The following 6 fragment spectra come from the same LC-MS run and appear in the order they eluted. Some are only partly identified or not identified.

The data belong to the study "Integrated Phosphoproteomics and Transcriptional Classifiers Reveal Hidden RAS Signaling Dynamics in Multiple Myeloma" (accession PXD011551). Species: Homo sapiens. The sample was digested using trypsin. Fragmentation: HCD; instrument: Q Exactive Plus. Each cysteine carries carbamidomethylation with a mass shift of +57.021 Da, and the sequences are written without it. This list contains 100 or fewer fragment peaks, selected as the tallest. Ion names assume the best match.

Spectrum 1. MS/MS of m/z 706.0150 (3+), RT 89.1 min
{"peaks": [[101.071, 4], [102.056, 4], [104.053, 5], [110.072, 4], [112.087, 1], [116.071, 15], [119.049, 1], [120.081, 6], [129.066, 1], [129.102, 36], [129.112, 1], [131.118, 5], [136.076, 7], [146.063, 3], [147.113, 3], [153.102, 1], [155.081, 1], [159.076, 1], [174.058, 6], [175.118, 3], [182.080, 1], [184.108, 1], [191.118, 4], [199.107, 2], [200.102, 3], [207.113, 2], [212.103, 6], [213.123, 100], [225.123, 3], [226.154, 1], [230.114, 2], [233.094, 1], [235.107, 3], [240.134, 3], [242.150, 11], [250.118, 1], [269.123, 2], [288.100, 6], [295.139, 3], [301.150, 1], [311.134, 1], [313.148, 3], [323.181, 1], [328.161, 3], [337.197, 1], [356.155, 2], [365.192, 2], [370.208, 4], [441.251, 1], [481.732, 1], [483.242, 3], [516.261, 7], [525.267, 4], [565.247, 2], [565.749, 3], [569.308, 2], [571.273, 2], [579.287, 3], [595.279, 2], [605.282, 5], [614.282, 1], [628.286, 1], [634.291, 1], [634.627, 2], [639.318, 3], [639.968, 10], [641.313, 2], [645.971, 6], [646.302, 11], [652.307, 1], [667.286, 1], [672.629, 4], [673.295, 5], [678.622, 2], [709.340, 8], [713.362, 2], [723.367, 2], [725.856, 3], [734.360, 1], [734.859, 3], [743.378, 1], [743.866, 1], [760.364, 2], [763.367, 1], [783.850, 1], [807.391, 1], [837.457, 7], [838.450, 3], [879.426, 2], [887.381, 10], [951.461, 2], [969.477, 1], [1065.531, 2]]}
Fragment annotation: 116.071 [y1], 213.123 [y2], 242.150 [b2], 370.208 [b3], 441.251 [b4], 569.308 [b5], 807.391 [y8-H3PO4], 673.295 [y12-NH3++], 225.123 [b2-NH3], 837.457 [b8-H2O], 838.450 [b8-NH3], 295.139 [int PNT-H2O], 301.150 [int TQA], 313.148 [int PNT], 328.161 [int QQA], 101.071 [Q immonium], 104.053 [M immonium]
Match: LQQAQKGTPMKPNTQAT[Phospho]PP
Assignment confidence: 60%
Alternatives: LQQAQKGTPMKPNT[Phospho]QATPP (15%); LQQAQKGT[Phospho]PMKPNTQATPP (15%)
The peaks do not settle the modification site.
Neutral mass: 2115.023 Da

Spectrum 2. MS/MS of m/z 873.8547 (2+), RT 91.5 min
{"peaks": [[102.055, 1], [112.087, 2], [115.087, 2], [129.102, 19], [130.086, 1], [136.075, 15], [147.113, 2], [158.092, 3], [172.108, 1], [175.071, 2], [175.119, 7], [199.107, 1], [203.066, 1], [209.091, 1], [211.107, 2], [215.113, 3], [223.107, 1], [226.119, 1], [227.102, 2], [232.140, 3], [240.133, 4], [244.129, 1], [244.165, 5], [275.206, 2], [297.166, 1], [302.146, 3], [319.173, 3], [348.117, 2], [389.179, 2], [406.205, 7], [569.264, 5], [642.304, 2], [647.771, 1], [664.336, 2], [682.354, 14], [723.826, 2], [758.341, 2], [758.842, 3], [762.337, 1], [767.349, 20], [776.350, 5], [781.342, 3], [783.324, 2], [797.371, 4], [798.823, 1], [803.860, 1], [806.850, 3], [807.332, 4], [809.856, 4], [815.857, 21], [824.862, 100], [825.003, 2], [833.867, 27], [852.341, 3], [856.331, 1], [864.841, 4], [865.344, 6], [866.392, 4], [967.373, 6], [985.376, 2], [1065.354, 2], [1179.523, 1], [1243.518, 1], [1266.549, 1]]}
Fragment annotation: 175.119 [y1], 232.140 [y2], 319.173 [y3], 406.205 [y4], 569.264 [y5], 682.354 [y6], 797.371 [y7], 647.771 [y11++], 203.066 [b2], 783.324 [b7], 1065.354 [b9], 158.092 [y1-NH3], 215.113 [y2-NH3], 302.146 [y3-NH3], 389.179 [y4-NH3], 664.336 [y6-H2O], 866.392 [y8-H3PO4], 642.304 [y12-H3PO4++], 723.826 [y13-H3PO4++], 767.349 [y14-H3PO4++], 807.332 [y14-H2O++], 348.117 [b3-H2O], 852.341 [b8-H3PO4], 967.373 [b9-H3PO4], 1243.518 [b11-H3PO4], 175.071 [a2], 824.862 [p-H3PO4++], 864.841 [p-H2O++], 865.344 [p-NH3++], 112.087 [R-NH3 immonium], 136.075 [Y immonium]
Match: DSYSSSRS[Phospho]DLYSSGR
Assignment confidence: 95%
Mass error: +3.1 ppm; Neutral mass: 1745.695 Da; Order not shown by the fragments: D1-S2, Y3-S4, S5-R7

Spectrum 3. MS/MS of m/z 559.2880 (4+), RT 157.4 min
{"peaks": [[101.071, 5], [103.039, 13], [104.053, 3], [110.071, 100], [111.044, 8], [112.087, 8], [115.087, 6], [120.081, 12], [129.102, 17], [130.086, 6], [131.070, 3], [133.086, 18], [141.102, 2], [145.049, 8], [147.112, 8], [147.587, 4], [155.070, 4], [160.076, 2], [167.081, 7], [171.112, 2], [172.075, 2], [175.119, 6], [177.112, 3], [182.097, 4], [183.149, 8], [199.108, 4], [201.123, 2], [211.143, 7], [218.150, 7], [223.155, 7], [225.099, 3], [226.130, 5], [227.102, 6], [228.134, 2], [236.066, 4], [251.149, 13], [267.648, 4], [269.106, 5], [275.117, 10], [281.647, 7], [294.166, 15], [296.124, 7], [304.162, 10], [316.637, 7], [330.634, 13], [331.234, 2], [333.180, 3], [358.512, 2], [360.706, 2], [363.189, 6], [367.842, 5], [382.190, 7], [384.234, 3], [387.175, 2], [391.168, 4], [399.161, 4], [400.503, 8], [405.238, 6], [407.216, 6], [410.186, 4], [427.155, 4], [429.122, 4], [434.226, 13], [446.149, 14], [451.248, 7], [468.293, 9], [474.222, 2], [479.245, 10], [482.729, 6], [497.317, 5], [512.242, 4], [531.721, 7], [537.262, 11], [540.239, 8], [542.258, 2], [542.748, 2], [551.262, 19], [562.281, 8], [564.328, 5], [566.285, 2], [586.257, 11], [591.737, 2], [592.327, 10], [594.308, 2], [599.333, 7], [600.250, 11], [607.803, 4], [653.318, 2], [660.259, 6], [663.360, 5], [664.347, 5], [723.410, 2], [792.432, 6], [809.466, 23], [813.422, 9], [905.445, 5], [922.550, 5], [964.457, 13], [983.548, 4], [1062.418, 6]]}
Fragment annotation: 147.112 [y1], 218.150 [y2], 331.234 [y3], 468.293 [y4], 599.333 [y5], 809.466 [y7], 405.238 [y7++], 922.550 [y8], 294.166 [b2], 147.587 [b2++], 660.259 [b5], 330.634 [b5++], 387.175 [b6++], 531.721 [b9++], 600.250 [b10++], 400.503 [b10+++], 129.102 [y1-H2O], 130.086 [y1-NH3], 201.123 [y2-NH3], 792.432 [y7-NH3], 363.189 [b3-H3PO4], 182.097 [b3-H3PO4++], 434.226 [b4-H3PO4], 562.281 [b5-H3PO4], 281.647 [b5-H3PO4++], 964.457 [b9-H3PO4], 482.729 [b9-H3PO4++], 551.262 [b10-H3PO4++], 591.737 [b10-NH3++], 607.803 [b11-H3PO4++], 664.347 [b12-H3PO4++], 183.149 [int IP-CO], 211.143 [int IP], 223.155 [int HI-CO], 251.149 [int HI], 269.106 [int MH], 382.190 [int LMH], 427.155 [int SSDH], 479.245 [int PLMH], 592.327 [int PLMHL], 663.360 [int PLMHLA], 101.071 [Q immonium], 104.053 [M immonium], 110.071 [H immonium], 112.087 [R-NH3 immonium]
Match: RHS[Phospho]AQLSSDHIIPLMHLAK
Assignment confidence: 99%
Mass error: +1.7 ppm; Neutral mass: 2233.123 Da; Order not shown by the fragments: R1-H2, S3-Q5, S7-D9, P13-L14

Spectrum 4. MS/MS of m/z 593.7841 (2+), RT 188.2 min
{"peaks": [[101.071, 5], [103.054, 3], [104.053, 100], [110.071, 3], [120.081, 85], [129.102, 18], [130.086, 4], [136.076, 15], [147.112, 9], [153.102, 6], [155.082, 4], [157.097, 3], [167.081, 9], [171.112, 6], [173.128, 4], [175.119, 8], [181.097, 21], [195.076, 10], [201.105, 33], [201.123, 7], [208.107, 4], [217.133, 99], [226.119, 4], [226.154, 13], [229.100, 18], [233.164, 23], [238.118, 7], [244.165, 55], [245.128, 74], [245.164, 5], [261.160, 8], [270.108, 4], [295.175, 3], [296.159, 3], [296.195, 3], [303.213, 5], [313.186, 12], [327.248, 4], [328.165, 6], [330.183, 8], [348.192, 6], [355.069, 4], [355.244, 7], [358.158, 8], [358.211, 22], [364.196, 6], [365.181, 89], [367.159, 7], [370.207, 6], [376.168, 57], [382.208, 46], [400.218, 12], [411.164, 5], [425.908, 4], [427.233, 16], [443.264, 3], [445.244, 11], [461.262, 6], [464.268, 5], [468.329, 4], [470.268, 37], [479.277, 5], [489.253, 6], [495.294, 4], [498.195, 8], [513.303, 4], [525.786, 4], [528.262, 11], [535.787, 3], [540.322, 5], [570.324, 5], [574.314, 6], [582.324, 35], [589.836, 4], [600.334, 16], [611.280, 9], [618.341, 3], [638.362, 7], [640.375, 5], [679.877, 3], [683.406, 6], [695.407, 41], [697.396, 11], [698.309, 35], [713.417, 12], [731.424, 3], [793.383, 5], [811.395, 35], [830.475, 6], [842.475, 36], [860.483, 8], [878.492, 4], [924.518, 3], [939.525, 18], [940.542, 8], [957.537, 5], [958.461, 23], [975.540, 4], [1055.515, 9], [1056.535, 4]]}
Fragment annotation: 147.112 [y1], 244.165 [y2], 411.164 [y3], 498.195 [y4], 611.280 [y5], 698.309 [y6], 811.395 [y7], 958.461 [y8], 1055.515 [y9], 528.262 [y9++], 229.100 [b2], 376.168 [b3], 489.253 [b4], 129.102 [y1-H2O], 130.086 [y1-NH3], 226.154 [y2-H2O], 313.186 [y3-H3PO4], 400.218 [y4-H3PO4], 513.303 [y5-H3PO4], 600.334 [y6-H3PO4], 713.417 [y7-H3PO4], 793.383 [y7-H2O], 860.483 [y8-H3PO4], 957.537 [y9-H3PO4], 479.277 [y9-H3PO4++], 358.158 [b3-H2O], 201.105 [a2], 330.183 [int FLS-H2O], 348.192 [int FLS], 358.211 [int PFL], 445.244 [int PFLS], 104.053 [M immonium], 120.081 [F immonium]
Match: MPFLSISS[Phospho]PK
Assignment confidence: 99%
Mass error: +2.7 ppm; Neutral mass: 1185.554 Da; Order not shown by the fragments: none

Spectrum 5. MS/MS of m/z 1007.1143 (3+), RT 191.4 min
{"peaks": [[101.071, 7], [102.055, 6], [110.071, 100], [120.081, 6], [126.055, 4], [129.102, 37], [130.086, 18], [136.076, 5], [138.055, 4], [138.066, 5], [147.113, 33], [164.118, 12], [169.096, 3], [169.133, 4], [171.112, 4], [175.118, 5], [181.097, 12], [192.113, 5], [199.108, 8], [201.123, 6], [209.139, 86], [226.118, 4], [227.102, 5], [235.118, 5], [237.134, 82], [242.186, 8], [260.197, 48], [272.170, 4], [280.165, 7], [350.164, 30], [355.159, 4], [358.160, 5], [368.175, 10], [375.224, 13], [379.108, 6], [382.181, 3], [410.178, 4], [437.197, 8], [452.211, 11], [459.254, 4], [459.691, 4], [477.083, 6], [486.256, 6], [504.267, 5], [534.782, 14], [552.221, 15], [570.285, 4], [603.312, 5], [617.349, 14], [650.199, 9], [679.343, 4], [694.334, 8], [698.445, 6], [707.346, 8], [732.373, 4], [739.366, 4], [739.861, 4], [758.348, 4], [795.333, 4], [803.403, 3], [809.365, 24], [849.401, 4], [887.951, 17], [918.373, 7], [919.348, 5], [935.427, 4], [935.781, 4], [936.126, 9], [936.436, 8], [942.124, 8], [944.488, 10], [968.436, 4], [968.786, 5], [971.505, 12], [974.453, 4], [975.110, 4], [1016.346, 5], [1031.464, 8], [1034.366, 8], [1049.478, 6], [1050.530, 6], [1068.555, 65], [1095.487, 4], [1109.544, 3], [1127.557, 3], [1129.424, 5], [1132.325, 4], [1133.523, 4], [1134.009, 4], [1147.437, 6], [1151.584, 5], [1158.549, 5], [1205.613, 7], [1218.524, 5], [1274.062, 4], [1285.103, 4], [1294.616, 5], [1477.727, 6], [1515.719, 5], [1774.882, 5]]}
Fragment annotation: 147.113 [y1], 260.197 [y2], 375.224 [y3], 504.267 [y4], 617.349 [y5], 732.373 [y6], 971.505 [y9], 486.256 [y9++], 1068.555 [y10], 534.782 [y10++], 1205.613 [y11], 603.312 [y11++], 1477.727 [y14], 739.366 [y14++], 1774.882 [y17], 887.951 [y17++], 944.488 [y18++], 237.134 [b2], 368.175 [b3], 650.199 [b5], 129.102 [y1-H2O], 130.086 [y1-NH3], 242.186 [y2-H2O], 350.164 [b3-H2O], 437.197 [b4-H3PO4], 552.221 [b5-H3PO4], 1034.366 [b9-H3PO4], 1147.437 [b10-H3PO4], 1095.487 [b21-H3PO4++], 1274.062 [b24-H3PO4++], 209.139 [a2], 974.453 [p-H3PO4+++], 169.096 [int PA], 171.112 [int PT-CO], 181.097 [int PT-H2O], 199.108 [int PT], 201.123 [int SL], 235.118 [int HP], 355.159 [int PAAD], 358.160 [int DIE], 410.178 [int SGQH], 452.211 [int PPAAD], 570.285 [int PTVSGQ], 101.071 [Q immonium], 102.055 [E immonium], 110.071 [H immonium], 739.861 [y14++ 13C]
Match: HVMS[Phospho]DS[Phospho]SLDLPTVSGQHPPAADIEDLK
Assignment confidence: 50%
Alternatives: HVMS[Phospho]DSS[Phospho]LDLPTVSGQHPPAADIEDLK (40%)
The peaks do not settle the modification site.
Neutral mass: 3018.321 Da

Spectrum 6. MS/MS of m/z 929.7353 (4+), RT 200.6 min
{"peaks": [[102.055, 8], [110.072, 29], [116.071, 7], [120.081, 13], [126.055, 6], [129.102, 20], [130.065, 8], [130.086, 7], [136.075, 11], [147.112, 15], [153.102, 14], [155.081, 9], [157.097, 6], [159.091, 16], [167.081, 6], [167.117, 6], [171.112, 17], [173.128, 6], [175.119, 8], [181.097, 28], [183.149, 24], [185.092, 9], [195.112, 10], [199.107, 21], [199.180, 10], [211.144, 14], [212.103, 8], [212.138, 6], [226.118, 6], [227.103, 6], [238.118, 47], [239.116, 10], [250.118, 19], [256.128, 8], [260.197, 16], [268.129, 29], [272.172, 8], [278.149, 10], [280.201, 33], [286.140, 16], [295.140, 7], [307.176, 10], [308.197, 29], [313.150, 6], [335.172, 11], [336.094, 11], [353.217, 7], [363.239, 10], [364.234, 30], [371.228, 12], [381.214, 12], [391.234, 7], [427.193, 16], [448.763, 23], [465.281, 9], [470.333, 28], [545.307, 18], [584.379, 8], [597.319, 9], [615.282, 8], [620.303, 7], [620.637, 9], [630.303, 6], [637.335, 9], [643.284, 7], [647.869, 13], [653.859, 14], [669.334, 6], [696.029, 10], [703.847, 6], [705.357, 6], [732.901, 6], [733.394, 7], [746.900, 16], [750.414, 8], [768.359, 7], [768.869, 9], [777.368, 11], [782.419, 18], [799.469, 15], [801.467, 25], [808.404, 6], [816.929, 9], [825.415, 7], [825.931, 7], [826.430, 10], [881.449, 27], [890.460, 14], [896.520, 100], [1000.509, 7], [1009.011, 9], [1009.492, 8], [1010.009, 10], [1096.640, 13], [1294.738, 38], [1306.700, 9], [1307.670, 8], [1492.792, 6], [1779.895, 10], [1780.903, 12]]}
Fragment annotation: 147.112 [y1], 260.197 [y2], 470.333 [y4], 584.379 [y5], 799.469 [y7], 896.520 [y8], 448.763 [y8++], 1096.640 [y10], 1294.738 [y12], 647.869 [y12++], 801.467 [y15++], 364.234 [b3], 465.281 [b4], 597.319 [b10++], 1306.700 [b11], 653.859 [b11++], 1492.792 [b12], 746.900 [b12++], 782.419 [b13++], 825.931 [b14++], 1779.895 [b15], 890.460 [b15++], 129.102 [y1-H2O], 130.086 [y1-NH3], 391.234 [y7-H2O++], 816.929 [b14-H2O++], 881.449 [b15-H2O++], 1009.011 [b18-H3PO4++], 199.180 [a2], 155.081 [int PG], 157.097 [int PS-CO], 167.081 [int PS-H2O], 167.117 [int PP-CO], 171.112 [int PT-CO], 181.097 [int PT-H2O], 183.149 [int PL-CO], 185.092 [int PS], 195.112 [int PP], 199.107 [int PT], 211.144 [int PL], 212.103 [int NP], 227.103 [int EP], 239.116 [int HT], 268.129 [int PTS-H2O], 286.140 [int PTS], 295.140 [int PSQ-H2O], 308.197 [int PPL], 313.150 [int PSQ], 336.094 [int PGT[Phospho]], 427.193 [int PSQN], 643.284 [int PGT[Phospho]PPL], 102.055 [E immonium], 110.072 [H immonium], 159.091 [W immonium], 826.430 [b14++ 13C], 1780.903 [b15 13C]
Match: LIHTLDDRTQLWASEPGT[Phospho]PPLPTSLPSQNPILK
Assignment confidence: 90%
Alternatives: LIHTLDDRTQLWAS[Phospho]EPGTPPLPTSLPSQNPILK (10%)
The peaks do not settle the modification site.
Mass error: +2.7 ppm; Neutral mass: 3714.912 Da; Order not shown by the fragments: L1-H3, L5-Q10, P16-T18, P19-L21, P22-T23, S24-L25, S27-Q28, P30-I31